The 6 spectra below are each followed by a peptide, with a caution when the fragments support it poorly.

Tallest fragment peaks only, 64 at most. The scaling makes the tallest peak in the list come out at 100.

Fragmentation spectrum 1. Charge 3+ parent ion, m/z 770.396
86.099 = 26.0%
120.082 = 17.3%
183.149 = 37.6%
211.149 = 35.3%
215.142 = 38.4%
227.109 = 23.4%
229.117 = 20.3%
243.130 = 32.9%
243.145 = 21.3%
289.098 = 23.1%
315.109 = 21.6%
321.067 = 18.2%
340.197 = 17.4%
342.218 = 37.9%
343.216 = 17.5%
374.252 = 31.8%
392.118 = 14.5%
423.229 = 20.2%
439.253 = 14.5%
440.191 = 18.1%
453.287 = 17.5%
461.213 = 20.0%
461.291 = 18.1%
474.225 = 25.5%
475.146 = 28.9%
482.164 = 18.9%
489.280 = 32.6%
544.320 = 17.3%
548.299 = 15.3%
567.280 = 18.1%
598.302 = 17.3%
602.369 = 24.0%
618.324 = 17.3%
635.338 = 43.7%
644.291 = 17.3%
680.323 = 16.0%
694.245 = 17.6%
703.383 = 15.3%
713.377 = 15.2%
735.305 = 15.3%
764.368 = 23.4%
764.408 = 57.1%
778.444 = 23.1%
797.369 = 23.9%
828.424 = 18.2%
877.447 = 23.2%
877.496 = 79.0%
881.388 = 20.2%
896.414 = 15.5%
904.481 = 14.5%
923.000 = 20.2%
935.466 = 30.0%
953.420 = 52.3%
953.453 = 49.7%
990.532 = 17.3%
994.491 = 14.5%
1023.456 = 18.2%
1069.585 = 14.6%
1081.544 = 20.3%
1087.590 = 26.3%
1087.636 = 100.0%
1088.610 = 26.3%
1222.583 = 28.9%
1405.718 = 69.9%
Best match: LEVFLC(cam)C(cam)ATQPIIESSSNIK (probable, 90%)
Backbone bonds with an ion: 8 of 19
Matched peaks:
86.099 = 26.0% "imm. L/I"
120.082 = 17.3% "imm. F"
183.149 = 37.6% "none"
211.149 = 35.3% "none"
215.142 = 38.4% "a2"
227.109 = 23.4% "none"
229.117 = 20.3% "none"
243.130 = 32.9% "b2"
243.145 = 21.3% "none"
289.098 = 23.1% "none"
315.109 = 21.6% "none"
321.067 = 18.2% "none"
340.197 = 17.4% "none"
342.218 = 37.9% "none"
343.216 = 17.5% "none"
374.252 = 31.8% "none"
392.118 = 14.5% "none"
423.229 = 20.2% "none"
439.253 = 14.5% "none"
440.191 = 18.1% "none"
453.287 = 17.5% "none"
461.213 = 20.0% "none"
461.291 = 18.1% "none"
474.225 = 25.5% "none"
475.146 = 28.9% "none"
482.164 = 18.9% "none"
489.280 = 32.6% "b4"
544.320 = 17.3% "none"
548.299 = 15.3% "y5"
567.280 = 18.1% "none"
598.302 = 17.3% "none"
602.369 = 24.0% "none"
618.324 = 17.3% "none"
635.338 = 43.7% "y6"
644.291 = 17.3% "none"
680.323 = 16.0% "none"
694.245 = 17.6% "none"
703.383 = 15.3% "none"
713.377 = 15.2% "none"
735.305 = 15.3% "none"
764.368 = 23.4% "y7"
764.408 = 57.1% "none"
778.444 = 23.1% "none"
797.369 = 23.9% "none"
828.424 = 18.2% "none"
877.447 = 23.2% "y8"
877.496 = 79.0% "none"
881.388 = 20.2% "none"
896.414 = 15.5% "none"
904.481 = 14.5% "none"
923.000 = 20.2% "none"
935.466 = 30.0% "none"
953.420 = 52.3% "none"
953.453 = 49.7% "none"
990.532 = 17.3% "y9"
994.491 = 14.5% "none"
1023.456 = 18.2% "none"
1069.585 = 14.6% "y10-18"
1081.544 = 20.3% "none"
1087.590 = 26.3% "y10"
1087.636 = 100.0% "none"
1088.610 = 26.3% "none"
1222.583 = 28.9% "b10"
1405.718 = 69.9% "none"

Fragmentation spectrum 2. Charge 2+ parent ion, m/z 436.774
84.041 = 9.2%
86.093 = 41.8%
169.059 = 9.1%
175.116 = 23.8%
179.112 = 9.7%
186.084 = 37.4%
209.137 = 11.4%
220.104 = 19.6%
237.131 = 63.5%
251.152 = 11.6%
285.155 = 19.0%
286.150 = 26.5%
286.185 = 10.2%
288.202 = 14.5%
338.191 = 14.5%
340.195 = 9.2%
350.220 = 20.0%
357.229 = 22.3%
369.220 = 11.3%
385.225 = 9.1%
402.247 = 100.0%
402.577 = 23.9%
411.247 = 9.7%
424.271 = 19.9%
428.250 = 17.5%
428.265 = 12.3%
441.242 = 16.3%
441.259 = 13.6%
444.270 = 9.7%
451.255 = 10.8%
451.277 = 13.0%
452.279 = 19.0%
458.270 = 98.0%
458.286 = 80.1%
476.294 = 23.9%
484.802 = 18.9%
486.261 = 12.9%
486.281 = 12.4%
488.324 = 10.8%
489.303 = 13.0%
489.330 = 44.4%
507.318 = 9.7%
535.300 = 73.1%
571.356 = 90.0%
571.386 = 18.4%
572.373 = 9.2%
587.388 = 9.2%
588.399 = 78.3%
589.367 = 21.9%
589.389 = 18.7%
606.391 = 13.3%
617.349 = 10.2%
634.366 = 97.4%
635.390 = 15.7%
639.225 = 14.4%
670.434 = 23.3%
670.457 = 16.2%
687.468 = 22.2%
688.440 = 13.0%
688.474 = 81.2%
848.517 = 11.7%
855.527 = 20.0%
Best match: REVVTLR (possible, 40%); or GQVVSLIR selected as M+1 (unlikely, 20%)
Matched peaks (top candidate):
84.041 = 9.2% "none"
86.093 = 41.8% "imm. L/I"
169.059 = 9.1% "none"
175.116 = 23.8% "y1"
179.112 = 9.7% "none"
186.084 = 37.4% "none"
209.137 = 11.4% "none"
220.104 = 19.6% "none"
237.131 = 63.5% "none"
251.152 = 11.6% "none"
285.155 = 19.0% "none"
286.150 = 26.5% "b2"
286.185 = 10.2% "none"
288.202 = 14.5% "y2"
338.191 = 14.5% "none"
340.195 = 9.2% "none"
350.220 = 20.0% "none"
357.229 = 22.3% "a3"
369.220 = 11.3% "none"
385.225 = 9.1% "b3"
402.247 = 100.0% "none"
402.577 = 23.9% "none"
411.247 = 9.7% "none"
424.271 = 19.9% "none"
428.250 = 17.5% "prec-17^2"
428.265 = 12.3% "none"
441.242 = 16.3% "none"
441.259 = 13.6% "none"
444.270 = 9.7% "none"
451.255 = 10.8% "none"
451.277 = 13.0% "none"
452.279 = 19.0% "none"
458.270 = 98.0% "none"
458.286 = 80.1% "none"
476.294 = 23.9% "none"
484.802 = 18.9% "none"
486.261 = 12.9% "none"
486.281 = 12.4% "none"
488.324 = 10.8% "y4"
489.303 = 13.0% "none"
489.330 = 44.4% "none"
507.318 = 9.7% "none"
535.300 = 73.1% "none"
571.356 = 90.0% "none"
571.386 = 18.4% "none"
572.373 = 9.2% "none"
587.388 = 9.2% "y5"
588.399 = 78.3% "none"
589.367 = 21.9% "none"
589.389 = 18.7% "none"
606.391 = 13.3% "none"
617.349 = 10.2% "none"
634.366 = 97.4% "none"
635.390 = 15.7% "none"
639.225 = 14.4% "none"
670.434 = 23.3% "none"
670.457 = 16.2% "none"
687.468 = 22.2% "none"
688.440 = 13.0% "none"
688.474 = 81.2% "none"
848.517 = 11.7% "none"
855.527 = 20.0% "none"

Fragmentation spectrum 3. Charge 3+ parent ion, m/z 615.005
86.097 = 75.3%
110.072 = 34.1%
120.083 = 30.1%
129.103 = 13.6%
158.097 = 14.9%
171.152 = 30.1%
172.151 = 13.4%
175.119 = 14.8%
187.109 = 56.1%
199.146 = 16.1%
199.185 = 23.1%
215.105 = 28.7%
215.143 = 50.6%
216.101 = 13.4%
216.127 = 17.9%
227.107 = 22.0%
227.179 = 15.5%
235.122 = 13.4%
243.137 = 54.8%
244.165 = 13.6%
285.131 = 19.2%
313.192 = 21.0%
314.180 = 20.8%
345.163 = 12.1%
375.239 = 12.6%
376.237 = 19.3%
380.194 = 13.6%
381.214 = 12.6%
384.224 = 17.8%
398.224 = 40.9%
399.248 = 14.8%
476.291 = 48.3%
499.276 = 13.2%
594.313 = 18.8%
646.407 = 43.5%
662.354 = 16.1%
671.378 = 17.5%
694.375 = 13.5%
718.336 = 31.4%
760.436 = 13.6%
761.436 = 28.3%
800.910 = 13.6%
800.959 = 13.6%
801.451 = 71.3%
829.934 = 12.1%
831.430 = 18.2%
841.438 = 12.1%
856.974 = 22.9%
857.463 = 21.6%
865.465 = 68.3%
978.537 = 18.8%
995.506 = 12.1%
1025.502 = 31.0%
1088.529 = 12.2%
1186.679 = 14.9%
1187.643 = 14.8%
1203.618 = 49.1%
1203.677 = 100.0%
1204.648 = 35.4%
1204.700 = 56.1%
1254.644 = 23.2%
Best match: IEFIHPQAFNGLTSLR (probable, 90%)
Backbone bonds with an ion: 9 of 15
Matched peaks:
86.097 = 75.3% "imm. L/I"
110.072 = 34.1% "imm. H"
120.083 = 30.1% "imm. F"
129.103 = 13.6% "none"
158.097 = 14.9% "none"
171.152 = 30.1% "none"
172.151 = 13.4% "none"
175.119 = 14.8% "y1"
187.109 = 56.1% "none"
199.146 = 16.1% "none"
199.185 = 23.1% "none"
215.105 = 28.7% "none"
215.143 = 50.6% "a2"
216.101 = 13.4% "none"
216.127 = 17.9% "none"
227.107 = 22.0% "none"
227.179 = 15.5% "none"
235.122 = 13.4% "none"
243.137 = 54.8% "b2"
244.165 = 13.6% "none"
285.131 = 19.2% "none"
313.192 = 21.0% "none"
314.180 = 20.8% "none"
345.163 = 12.1% "none"
375.239 = 12.6% "y3"
376.237 = 19.3% "none"
380.194 = 13.6% "none"
381.214 = 12.6% "none"
384.224 = 17.8% "none"
398.224 = 40.9% "int FIH"
399.248 = 14.8% "none"
476.291 = 48.3% "y4"
499.276 = 13.2% "none"
594.313 = 18.8% "none"
646.407 = 43.5% "y6"
662.354 = 16.1% "y12-17^2"
671.378 = 17.5% "none"
694.375 = 13.5% "none"
718.336 = 31.4% "none"
760.436 = 13.6% "y7"
761.436 = 28.3% "none"
800.910 = 13.6% "none"
800.959 = 13.6% "none"
801.451 = 71.3% "none"
829.934 = 12.1% "none"
831.430 = 18.2% "none"
841.438 = 12.1% "none"
856.974 = 22.9% "none"
857.463 = 21.6% "none"
865.465 = 68.3% "b7"
978.537 = 18.8% "y9"
995.506 = 12.1% "none"
1025.502 = 31.0% "none"
1088.529 = 12.2% "none"
1186.679 = 14.9% "none"
1187.643 = 14.8% "none"
1203.618 = 49.1% "none"
1203.677 = 100.0% "y11"
1204.648 = 35.4% "none"
1204.700 = 56.1% "none"
1254.644 = 23.2% "b11"

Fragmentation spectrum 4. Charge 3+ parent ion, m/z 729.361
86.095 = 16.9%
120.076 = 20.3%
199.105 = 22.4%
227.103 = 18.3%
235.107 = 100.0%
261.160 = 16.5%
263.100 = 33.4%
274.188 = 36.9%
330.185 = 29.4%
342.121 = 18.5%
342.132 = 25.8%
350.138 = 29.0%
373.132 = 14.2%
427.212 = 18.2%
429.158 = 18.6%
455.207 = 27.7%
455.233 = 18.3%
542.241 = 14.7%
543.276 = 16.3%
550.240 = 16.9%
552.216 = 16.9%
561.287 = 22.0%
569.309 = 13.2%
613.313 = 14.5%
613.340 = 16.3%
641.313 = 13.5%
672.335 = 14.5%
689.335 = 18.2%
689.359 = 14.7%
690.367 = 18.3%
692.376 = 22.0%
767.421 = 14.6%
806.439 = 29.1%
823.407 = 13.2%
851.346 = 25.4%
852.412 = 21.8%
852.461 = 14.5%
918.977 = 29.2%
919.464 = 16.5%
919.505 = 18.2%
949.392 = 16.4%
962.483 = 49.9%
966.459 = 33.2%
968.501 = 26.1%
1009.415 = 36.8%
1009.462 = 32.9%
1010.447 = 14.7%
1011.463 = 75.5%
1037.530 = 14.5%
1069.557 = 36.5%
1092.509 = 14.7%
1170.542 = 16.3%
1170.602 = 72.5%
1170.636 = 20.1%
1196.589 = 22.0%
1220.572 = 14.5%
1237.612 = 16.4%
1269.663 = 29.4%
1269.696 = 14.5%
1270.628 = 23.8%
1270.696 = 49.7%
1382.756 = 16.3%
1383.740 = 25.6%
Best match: DFSPEDIIVTTSNNHIEVR (confident, 99%)
Backbone bonds with an ion: 9 of 18
Matched peaks:
86.095 = 16.9% "imm. L/I"
120.076 = 20.3% "none"
199.105 = 22.4% "none"
227.103 = 18.3% "none"
235.107 = 100.0% "a2"
261.160 = 16.5% "none"
263.100 = 33.4% "b2"
274.188 = 36.9% "y2"
330.185 = 29.4% "none"
342.121 = 18.5% "none"
342.132 = 25.8% "int PED"
350.138 = 29.0% "b3"
373.132 = 14.2% "none"
427.212 = 18.2% "none"
429.158 = 18.6% "none"
455.207 = 27.7% "none"
455.233 = 18.3% "none"
542.241 = 14.7% "none"
543.276 = 16.3% "none"
550.240 = 16.9% "none"
552.216 = 16.9% "none"
561.287 = 22.0% "none"
569.309 = 13.2% "none"
613.313 = 14.5% "none"
613.340 = 16.3% "none"
641.313 = 13.5% "none"
672.335 = 14.5% "none"
689.335 = 18.2% "none"
689.359 = 14.7% "none"
690.367 = 18.3% "none"
692.376 = 22.0% "none"
767.421 = 14.6% "y6"
806.439 = 29.1% "none"
823.407 = 13.2% "none"
851.346 = 25.4% "none"
852.412 = 21.8% "none"
852.461 = 14.5% "none"
918.977 = 29.2% "y16^2"
919.464 = 16.5% "none"
919.505 = 18.2% "none"
949.392 = 16.4% "none"
962.483 = 49.9% "y17^2"
966.459 = 33.2% "none"
968.501 = 26.1% "y8"
1009.415 = 36.8% "none"
1009.462 = 32.9% "none"
1010.447 = 14.7% "none"
1011.463 = 75.5% "none"
1037.530 = 14.5% "none"
1069.557 = 36.5% "y9"
1092.509 = 14.7% "none"
1170.542 = 16.3% "none"
1170.602 = 72.5% "y10"
1170.636 = 20.1% "none"
1196.589 = 22.0% "none"
1220.572 = 14.5% "none"
1237.612 = 16.4% "none"
1269.663 = 29.4% "y11"
1269.696 = 14.5% "none"
1270.628 = 23.8% "none"
1270.696 = 49.7% "none"
1382.756 = 16.3% "y12"
1383.740 = 25.6% "none"

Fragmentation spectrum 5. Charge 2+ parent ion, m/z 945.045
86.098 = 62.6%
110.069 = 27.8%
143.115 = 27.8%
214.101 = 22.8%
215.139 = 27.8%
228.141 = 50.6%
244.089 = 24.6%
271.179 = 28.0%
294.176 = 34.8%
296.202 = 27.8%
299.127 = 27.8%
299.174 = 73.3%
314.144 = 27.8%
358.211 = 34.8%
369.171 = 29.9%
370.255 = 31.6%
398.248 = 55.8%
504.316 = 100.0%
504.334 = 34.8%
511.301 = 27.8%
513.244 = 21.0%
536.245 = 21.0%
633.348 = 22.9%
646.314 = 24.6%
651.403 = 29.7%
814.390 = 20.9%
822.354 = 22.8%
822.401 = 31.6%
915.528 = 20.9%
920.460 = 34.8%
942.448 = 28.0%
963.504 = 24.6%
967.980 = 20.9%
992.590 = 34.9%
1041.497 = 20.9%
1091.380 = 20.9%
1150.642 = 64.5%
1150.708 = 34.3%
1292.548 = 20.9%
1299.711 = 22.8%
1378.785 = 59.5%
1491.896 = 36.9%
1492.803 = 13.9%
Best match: AVAGVIDLGTVEIFPIFK (probable, 90%)
Backbone bonds with an ion: 6 of 17
Matched peaks:
86.098 = 62.6% "imm. L/I"
110.069 = 27.8% "none"
143.115 = 27.8% "a2"
214.101 = 22.8% "none"
215.139 = 27.8% "none"
228.141 = 50.6% "none"
244.089 = 24.6% "none"
271.179 = 28.0% "a4"
294.176 = 34.8% "y2"
296.202 = 27.8% "none"
299.127 = 27.8% "none"
299.174 = 73.3% "b4"
314.144 = 27.8% "none"
358.211 = 34.8% "int IFP"
369.171 = 29.9% "none"
370.255 = 31.6% "none"
398.248 = 55.8% "none"
504.316 = 100.0% "y4"
504.334 = 34.8% "none"
511.301 = 27.8% "none"
513.244 = 21.0% "none"
536.245 = 21.0% "none"
633.348 = 22.9% "none"
646.314 = 24.6% "none"
651.403 = 29.7% "none"
814.390 = 20.9% "none"
822.354 = 22.8% "none"
822.401 = 31.6% "none"
915.528 = 20.9% "none"
920.460 = 34.8% "none"
942.448 = 28.0% "none"
963.504 = 24.6% "none"
967.980 = 20.9% "none"
992.590 = 34.9% "y8"
1041.497 = 20.9% "none"
1091.380 = 20.9% "none"
1150.642 = 64.5% "y10"
1150.708 = 34.3% "none"
1292.548 = 20.9% "none"
1299.711 = 22.8% "none"
1378.785 = 59.5% "y12"
1491.896 = 36.9% "none"
1492.803 = 13.9% "none"

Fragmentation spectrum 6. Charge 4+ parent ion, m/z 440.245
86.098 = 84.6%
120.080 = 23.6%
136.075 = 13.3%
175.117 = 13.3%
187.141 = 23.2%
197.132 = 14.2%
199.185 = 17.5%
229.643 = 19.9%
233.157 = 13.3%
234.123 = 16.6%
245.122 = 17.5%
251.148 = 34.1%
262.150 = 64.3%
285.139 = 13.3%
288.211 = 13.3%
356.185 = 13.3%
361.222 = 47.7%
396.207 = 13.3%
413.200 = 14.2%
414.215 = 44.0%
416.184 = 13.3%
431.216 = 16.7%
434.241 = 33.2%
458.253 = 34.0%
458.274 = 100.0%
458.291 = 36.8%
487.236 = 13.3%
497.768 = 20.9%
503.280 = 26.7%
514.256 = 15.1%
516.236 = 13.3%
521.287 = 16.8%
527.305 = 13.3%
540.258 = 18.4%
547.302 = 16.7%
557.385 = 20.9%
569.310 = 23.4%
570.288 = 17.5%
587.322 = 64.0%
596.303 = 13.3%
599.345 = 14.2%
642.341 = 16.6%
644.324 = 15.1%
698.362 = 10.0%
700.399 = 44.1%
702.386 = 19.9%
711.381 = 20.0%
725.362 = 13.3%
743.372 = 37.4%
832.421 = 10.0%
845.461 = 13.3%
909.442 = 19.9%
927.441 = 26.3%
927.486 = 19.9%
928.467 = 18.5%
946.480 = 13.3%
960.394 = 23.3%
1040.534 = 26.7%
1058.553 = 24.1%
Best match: IHYLDTTTLIEPVSR (probable, 90%)
Backbone bonds with an ion: 10 of 14
Matched peaks:
86.098 = 84.6% "imm. L/I"
120.080 = 23.6% "none"
136.075 = 13.3% "imm. Y"
175.117 = 13.3% "y1"
187.141 = 23.2% "none"
197.132 = 14.2% "none"
199.185 = 17.5% "none"
229.643 = 19.9% "y4^2"
233.157 = 13.3% "none"
234.123 = 16.6% "none"
245.122 = 17.5% "y2-17"
251.148 = 34.1% "b2"
262.150 = 64.3% "y2"
285.139 = 13.3% "none"
288.211 = 13.3% "none"
356.185 = 13.3% "none"
361.222 = 47.7% "y3"
396.207 = 13.3% "b3-18"
413.200 = 14.2% "none"
414.215 = 44.0% "b3"
416.184 = 13.3% "none"
431.216 = 16.7% "int LDTT"
434.241 = 33.2% "none"
458.253 = 34.0% "none"
458.274 = 100.0% "y4"
458.291 = 36.8% "none"
487.236 = 13.3% "none"
497.768 = 20.9% "none"
503.280 = 26.7% "none"
514.256 = 15.1% "none"
516.236 = 13.3% "none"
521.287 = 16.8% "none"
527.305 = 13.3% "b4"
540.258 = 18.4% "none"
547.302 = 16.7% "none"
557.385 = 20.9% "none"
569.310 = 23.4% "y5-18"
570.288 = 17.5% "y5-17"
587.322 = 64.0% "y5"
596.303 = 13.3% "none"
599.345 = 14.2% "none"
642.341 = 16.6% "none"
644.324 = 15.1% "none"
698.362 = 10.0% "none"
700.399 = 44.1% "y6"
702.386 = 19.9% "none"
711.381 = 20.0% "none"
725.362 = 13.3% "b6-18"
743.372 = 37.4% "b6"
832.421 = 10.0% "none"
845.461 = 13.3% "none"
909.442 = 19.9% "none"
927.441 = 26.3% "b8-18"
927.486 = 19.9% "none"
928.467 = 18.5% "none"
946.480 = 13.3% "none"
960.394 = 23.3% "none"
1040.534 = 26.7% "b9-18"
1058.553 = 24.1% "b9"

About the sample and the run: Source species: Homo sapiens. Raw data were re-searched with three search engines and a combined score under target-decoy FDR control. Runs are repeated analyses of the same fibroblast line, with no experimental groups. Digestion enzyme: trypsin. Recorded on TripleTOF 5600.